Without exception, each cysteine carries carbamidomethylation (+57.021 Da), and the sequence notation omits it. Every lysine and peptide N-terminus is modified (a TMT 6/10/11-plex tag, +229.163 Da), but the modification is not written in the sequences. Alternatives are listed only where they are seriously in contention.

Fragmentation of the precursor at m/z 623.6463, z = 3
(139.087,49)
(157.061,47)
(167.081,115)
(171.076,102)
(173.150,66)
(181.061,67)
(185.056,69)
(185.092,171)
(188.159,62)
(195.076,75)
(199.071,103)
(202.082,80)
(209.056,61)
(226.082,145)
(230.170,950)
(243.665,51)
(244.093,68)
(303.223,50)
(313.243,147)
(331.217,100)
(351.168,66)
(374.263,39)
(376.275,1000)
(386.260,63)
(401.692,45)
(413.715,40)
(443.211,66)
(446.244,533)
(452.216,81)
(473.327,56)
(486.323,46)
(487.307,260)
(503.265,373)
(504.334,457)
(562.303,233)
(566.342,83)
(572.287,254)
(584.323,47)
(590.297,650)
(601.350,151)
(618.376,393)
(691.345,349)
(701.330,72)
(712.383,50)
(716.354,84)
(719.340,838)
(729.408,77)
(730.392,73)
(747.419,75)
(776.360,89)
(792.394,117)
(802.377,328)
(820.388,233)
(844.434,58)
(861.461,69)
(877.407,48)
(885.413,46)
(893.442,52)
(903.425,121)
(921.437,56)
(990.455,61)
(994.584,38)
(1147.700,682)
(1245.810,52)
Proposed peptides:
* TDGSETTSNENQK: 99%
Mods: only the fixed ones
Precursor mass error: +0.3 ppm
Cleavages seen: 12 of 12
Measured neutral mass: 1867.917 Da
Order not fixed by the main ion series: none
What each peak is: 202.082 is SN internal, 226.082 is NE-18 internal, 230.170 is cleaved tag, 244.093 is NE internal, 303.223 is a1, 331.217 is b1, 376.275 is y1, 446.244 is b2, 486.323 is y2-18, 487.307 is y2-17, 503.265 is b3, 504.334 is y2, 562.303 is a4, 572.287 is b4-18, 590.297 is b4, 601.350 is y3-17, 618.376 is y3, 691.345 is a5, 701.330 is b5-18, 719.340 is b5, 729.408 is y4-18, 730.392 is y4-17, 747.419 is y4, 792.394 is a6, 802.377 is b6-18, 820.388 is b6, 844.434 is y5-17, 861.461 is y5, 893.442 is a7, 903.425 is b7-18, 921.437 is b7, 990.455 is b8-18

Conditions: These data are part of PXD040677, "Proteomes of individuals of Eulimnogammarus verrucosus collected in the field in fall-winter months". The sample: organism: Eulimnogammarus verrucosus; material: whole body; setting: lake littoral, field collected. Protein digestion was performed with trypsin. The spectra were recorded on Q Exactive HF. Fragments with a clear isotope pattern were recalculated as singly charged ions.